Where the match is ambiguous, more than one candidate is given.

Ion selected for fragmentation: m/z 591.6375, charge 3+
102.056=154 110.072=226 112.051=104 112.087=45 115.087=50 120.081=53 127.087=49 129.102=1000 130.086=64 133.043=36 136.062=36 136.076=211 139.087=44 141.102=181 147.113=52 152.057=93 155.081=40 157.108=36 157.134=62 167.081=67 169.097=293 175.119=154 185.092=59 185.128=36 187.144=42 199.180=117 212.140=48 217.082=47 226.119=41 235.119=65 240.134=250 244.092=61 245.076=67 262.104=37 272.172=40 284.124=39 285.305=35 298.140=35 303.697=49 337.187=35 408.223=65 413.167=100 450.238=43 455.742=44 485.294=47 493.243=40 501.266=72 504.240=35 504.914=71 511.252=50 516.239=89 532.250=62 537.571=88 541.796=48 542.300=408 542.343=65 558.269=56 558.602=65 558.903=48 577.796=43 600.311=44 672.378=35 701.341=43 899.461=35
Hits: no confident match
Precursor neutral mass: 1771.891 Da

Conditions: Species of origin: Homo sapiens. Recorded for this sample: material: cultured cells (cell line). Spectrometer: Q Exactive HF.